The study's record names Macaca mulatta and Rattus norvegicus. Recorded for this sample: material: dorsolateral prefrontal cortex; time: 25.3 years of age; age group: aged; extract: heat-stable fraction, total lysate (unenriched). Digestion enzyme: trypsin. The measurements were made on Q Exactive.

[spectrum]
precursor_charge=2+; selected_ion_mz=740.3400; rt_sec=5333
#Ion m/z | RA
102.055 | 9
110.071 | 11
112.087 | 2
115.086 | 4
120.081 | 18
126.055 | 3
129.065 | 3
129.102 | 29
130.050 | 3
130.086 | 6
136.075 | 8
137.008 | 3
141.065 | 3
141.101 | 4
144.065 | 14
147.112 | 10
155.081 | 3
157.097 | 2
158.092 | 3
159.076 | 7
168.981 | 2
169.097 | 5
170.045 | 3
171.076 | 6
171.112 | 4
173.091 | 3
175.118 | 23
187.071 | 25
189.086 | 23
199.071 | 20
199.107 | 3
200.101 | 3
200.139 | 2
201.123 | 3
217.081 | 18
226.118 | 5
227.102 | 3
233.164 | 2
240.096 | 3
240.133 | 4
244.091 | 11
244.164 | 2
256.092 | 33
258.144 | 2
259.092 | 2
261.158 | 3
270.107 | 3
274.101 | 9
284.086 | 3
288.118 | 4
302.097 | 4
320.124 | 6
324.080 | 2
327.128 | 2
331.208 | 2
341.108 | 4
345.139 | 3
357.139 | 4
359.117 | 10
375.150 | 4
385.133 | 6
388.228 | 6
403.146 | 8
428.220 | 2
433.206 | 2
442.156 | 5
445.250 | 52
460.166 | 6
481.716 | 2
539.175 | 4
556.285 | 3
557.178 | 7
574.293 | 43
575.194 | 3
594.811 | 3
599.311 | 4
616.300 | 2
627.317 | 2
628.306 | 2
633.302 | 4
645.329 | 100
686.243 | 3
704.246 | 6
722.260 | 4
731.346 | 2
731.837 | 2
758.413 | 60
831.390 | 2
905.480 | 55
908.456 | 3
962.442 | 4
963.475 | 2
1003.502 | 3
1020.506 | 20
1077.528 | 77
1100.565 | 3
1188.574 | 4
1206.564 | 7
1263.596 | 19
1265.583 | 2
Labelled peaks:
- 175.118: y1 +R
- 331.208: y3 +GV
- 388.228: y4 +G
- 445.250: y5 +G
- 574.293: y6 +E
- 645.329: y7 +A
- 758.413: y8 +L
- 905.480: y9 +F
- 1020.506: y10 +D
- 1077.528: y11 +G
- 1206.564: y12 +E
- 1263.596: y13 +G
- 217.081: b2 +DT
- 274.101: b3 +G
- 403.146: b4 +E
- 460.166: b5 +G
- 575.194: b6 +D
- 722.260: b7 +F
- 158.092: y1-NH3
- 428.220: y5-NH3
- 556.285: y6-H2O
- 627.317: y7-H2O
- 628.306: y7-NH3
- 199.071: b2-H2O
- 256.092: b3-H2O
- 385.133: b4-H2O
- 442.156: b5-H2O
- 557.178: b6-H2O
- 704.246: b7-H2O
- 189.086: a2
- 375.150: a4
- 129.102: int. GV-CO
- 141.065: int. TG-H2O
- 157.097: int. GV
- 159.076: int. TG
- 187.071: int. GE
- 233.164: int. FL-CO
- 244.091: int. GEG
- 261.158: int. FL
- 270.107: int. TGE-H2O
- 284.086: int. EGD-H2O
- 288.118: int. TGE
- 302.097: int. EGD
- 320.124: int. GDF
- 345.139: int. TGEG
- 359.117: int. GEGD
- 433.206: int. GDFL
- 102.055: imm(E)
- 112.087: imm(R-NH3)
- 120.081: imm(F)
Best match: DTGEGDFLAEGGGVR
Posterior probability: 99%
Chemical formula: C61H94N18O25
Calculated mass: 1478.6638 Da
Precursor error: +1.1 ppm
Explained intensity: 81%
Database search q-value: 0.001
Precursor neutral mass: 1478.665 Da
Stretches of unproven order: D1-T2, G13-V14